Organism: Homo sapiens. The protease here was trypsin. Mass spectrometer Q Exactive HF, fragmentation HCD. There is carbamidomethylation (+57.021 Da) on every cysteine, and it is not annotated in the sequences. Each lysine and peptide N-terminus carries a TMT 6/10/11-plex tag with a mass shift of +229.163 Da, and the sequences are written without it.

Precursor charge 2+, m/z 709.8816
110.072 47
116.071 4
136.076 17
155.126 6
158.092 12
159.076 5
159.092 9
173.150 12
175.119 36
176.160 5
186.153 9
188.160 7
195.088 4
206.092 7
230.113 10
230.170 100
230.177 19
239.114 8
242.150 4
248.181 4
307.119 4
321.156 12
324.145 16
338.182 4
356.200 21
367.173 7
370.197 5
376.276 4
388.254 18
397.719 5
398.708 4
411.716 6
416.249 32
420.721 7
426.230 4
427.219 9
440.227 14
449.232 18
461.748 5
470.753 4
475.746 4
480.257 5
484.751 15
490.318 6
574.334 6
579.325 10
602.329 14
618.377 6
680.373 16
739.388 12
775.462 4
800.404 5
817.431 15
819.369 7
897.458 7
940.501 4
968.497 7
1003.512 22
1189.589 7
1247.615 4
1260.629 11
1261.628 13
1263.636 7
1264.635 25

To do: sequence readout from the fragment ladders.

Since the precursor at m/z 709.8816 has charge 2+, its neutral mass is 1417.749 Da.

y ions in order from the C-terminus, measured from water plus a proton (19.018):
y1 175.119: +156.101 = R
y2 338.182: +163.063 = Y
y? 579.325: +241.143 = a gap that may be L/I + Q (this step gives no order)
y? 680.373: +101.048 = T
y? 817.431: +137.058 = H
y? 1003.512: +186.081 = W
Final y -> MH+: 415.24 = W with the terminal +229.16

The b ladder begins at 1.007 (a proton) and is read from the N-terminus:
b1 416.249: +415.242 = W with the terminal +229.16
b2 602.329: +186.080 = W
b3 739.388: +137.059 = H
b5 897.458: +158.070 = a gap that may be A + S, or G + T (this step gives no order)
b6 968.497: +71.039 = A
Final b -> MH+ less water: 432.25 = a gap, left open

The complement of y 579.325 lies 57.02 from b 897.458: G
The complement of y 338.182 lies 113.08 from b 968.497: L/I

The spectrum matches WWHTGALYR, whose calculated mass is 1417.746 Da. The mass differences alone cannot distinguish L from I.

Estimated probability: 99%
Assignments: 110.07 = immonium H | 136.08 = immonium Y | 158.09 = y1-NH3 | 159.08 = internal TG | 159.09 = immonium W | 175.12 = y1 | 230.11 = internal TGA | 230.17 = whole tag | 239.11 = internal HT | 242.15 = internal GAL | 321.16 = y2-NH3 | 324.15 = internal WH | 338.18 = y2 | 367.17 = internal HTGA | 388.25 = a1 | 411.72 = b4-H2O²⁺ | 416.25 = b1 | 420.72 = b4²⁺ | 440.23 = b5-H2O²⁺ | 449.23 = b5²⁺ | 475.75 = b6-H2O²⁺ | 484.75 = b6²⁺ | 574.33 = a2 | 579.33 = y5 | 602.33 = b2 | 680.37 = y6 | 739.39 = b3 | 800.40 = y7-NH3 | 817.43 = y7 | 897.46 = b5 | 940.50 = a6 | 968.50 = b6 | 1003.51 = y8